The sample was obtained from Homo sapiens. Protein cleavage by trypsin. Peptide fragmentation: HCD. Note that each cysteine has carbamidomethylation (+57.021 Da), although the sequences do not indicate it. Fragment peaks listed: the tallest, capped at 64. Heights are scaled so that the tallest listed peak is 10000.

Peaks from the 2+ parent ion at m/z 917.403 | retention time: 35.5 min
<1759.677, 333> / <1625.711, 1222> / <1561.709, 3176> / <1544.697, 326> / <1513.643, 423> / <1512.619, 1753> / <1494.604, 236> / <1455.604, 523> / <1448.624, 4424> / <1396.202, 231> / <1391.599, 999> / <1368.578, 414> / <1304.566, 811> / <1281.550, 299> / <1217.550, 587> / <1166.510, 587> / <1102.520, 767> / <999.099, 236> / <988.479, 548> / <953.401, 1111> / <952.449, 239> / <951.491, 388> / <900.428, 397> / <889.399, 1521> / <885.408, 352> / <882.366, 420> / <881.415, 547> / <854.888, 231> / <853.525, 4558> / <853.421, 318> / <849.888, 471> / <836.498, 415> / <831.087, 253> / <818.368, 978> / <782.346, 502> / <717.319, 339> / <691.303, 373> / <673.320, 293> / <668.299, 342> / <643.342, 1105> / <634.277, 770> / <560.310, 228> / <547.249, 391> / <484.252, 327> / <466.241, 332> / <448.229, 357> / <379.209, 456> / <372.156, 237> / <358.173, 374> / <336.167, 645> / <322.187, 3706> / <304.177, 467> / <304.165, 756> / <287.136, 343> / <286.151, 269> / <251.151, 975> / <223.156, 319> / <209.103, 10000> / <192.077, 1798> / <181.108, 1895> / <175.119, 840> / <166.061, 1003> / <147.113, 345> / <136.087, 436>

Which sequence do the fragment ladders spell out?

In neutral form, the 2+ precursor at m/z 917.403 has a mass of 1832.791 Da.

y ladder as read from the C-terminus, with water plus a proton (19.018) as the base:
y1 175.119: +156.101 = R
y2 304.165: +129.046 = E
y4 547.249: +243.084 = a mass that would fit D + Q, or E + N, or G + W
y5 634.277: +87.028 = S
y7 882.366: +248.089 = a mass that would fit M(+15.99) + T
y8 953.401: +71.035 = A
y10 1166.510: +213.109 = a mass that would fit G + R, or N + V
y11 1281.550: +115.040 = D
y12 1368.578: +87.028 = S
y13 1455.604: +87.026 = S
y14 1512.619: +57.015 = G
y15 1625.711: +113.092 = L/I
Delta mass, final y ion to intact peptide (MH+): 208.09 = a mass that would fit A + H

b series, N-terminal residue first, counted from a proton (1.007):
b2 209.103: +208.096 = a mass that would fit A + H
b3 322.187: +113.084 = L/I
b4 379.209: +57.022 = G
b5 466.241: +87.032 = S
b7 668.299: +202.058 = a mass that would fit A + M, or D + S
b8 782.346: +114.047 = N
b9 881.415: +99.069 = V
b10 952.449: +71.034 = A

These singly charged ions give only part of the sequence: <208.096>LGSSDNVA<248.089>S<243.084>ER. Read L as L or I.

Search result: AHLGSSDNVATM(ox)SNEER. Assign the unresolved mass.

AH accounts for the 208.096 gap (calc. 208.096).
TM(ox) accounts for the 248.089 gap (calc. 248.083).
NE accounts for the 243.084 gap (calc. 243.086).
Peptide mass: 1832.796 Da (calculated).

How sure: 99%
Interpreted peaks: b2 at 209.103; y14-64 at 1448.624; b3 at 322.187; y15-64 at 1561.709; a2 at 181.108; y14 at 1512.619; y8-64 at 889.399; y15 at 1625.711; y8 at 953.401; y13-64 at 1391.599; y7-64 at 818.368; HL internal at 251.151; y1 at 175.119; y12-64 at 1304.566; y5 at 634.277; y10-64 at 1102.520; y2 at 304.165; y10 at 1166.510; b9 at 881.415; y13 at 1455.604; b8 at 782.346; b3-18 at 304.177; b4 at 379.209; b15-17 at 1513.643; y7 at 882.366; y12 at 1368.578; y4 at 547.249; b5-18 at 448.229; prec-64^2 at 885.408; y2-17 at 287.136; b7 at 668.299; y6-64 at 717.319; b5 at 466.241; HL-28 internal at 223.156; a9 at 853.421; y11 at 1281.550; y2-18 at 286.151; b10 at 952.449; y14-18 at 1494.604